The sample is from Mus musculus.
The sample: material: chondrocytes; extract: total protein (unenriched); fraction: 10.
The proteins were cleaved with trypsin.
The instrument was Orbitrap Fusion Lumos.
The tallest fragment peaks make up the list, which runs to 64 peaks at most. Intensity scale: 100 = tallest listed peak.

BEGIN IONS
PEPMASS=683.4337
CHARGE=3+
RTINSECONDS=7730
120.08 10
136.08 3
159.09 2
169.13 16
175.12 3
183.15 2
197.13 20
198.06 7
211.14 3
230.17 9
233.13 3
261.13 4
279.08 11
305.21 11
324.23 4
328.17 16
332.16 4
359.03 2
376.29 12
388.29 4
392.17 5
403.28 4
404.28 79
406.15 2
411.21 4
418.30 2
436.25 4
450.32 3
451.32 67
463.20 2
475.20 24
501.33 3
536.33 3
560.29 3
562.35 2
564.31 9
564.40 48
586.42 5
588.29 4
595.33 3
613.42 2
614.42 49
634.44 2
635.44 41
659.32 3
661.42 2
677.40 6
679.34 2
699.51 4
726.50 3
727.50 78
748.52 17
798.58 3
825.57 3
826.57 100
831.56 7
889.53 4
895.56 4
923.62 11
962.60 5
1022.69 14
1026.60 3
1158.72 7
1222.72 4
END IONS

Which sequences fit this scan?
[TMTpro]-VPIIVPVMM[Oxidation]LAIK[TMTpro] (95%)

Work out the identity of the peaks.
y1 at 451.32; y2 at 564.40; y3 at 635.44; y4 at 748.52; y5 at 895.56; y6 at 1026.60; y8 at 1222.72; b1 at 404.28; b2 at 501.33; b3 at 614.42; b4 at 727.50; b5 at 826.57; b6 at 923.62; b7 at 1022.69; y5-CH4SO at 831.56; y6-CH4SO at 962.60; y8-CH4SO at 1158.72; a1 at 376.29; a3 at 586.42; a4 at 699.51; a5 at 798.58; int(VP-CO) at 169.13; int(PI-CO) at 183.15; int(VP) at 197.13; int(PI) at 211.14; int(M[Oxidation]L-CO) at 233.13; int(M[Oxidation]L) at 261.13; int(MM[Oxidation]) at 279.08; int(PII) at 324.23; int(PVM) at 328.17; int(M[Oxidation]LA) at 332.16; int(MM[Oxidation]L) at 392.17; int(MM[Oxidation]LA) at 463.20; int(PVMM[Oxidation]) at 475.20; int(PVMM[Oxidation]L) at 588.29; int(PVMM[Oxidation]LA) at 659.32; cleaved tag at 305.21

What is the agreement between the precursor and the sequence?
The theoretical value, m/z 683.4339, yields a relative error of -0.3 ppm.

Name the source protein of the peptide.
AP-3 complex subunit beta-1 (Ap3b1, Q9Z1T1), residues 144 to 156.

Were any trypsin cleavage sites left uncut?
Zero missed sites.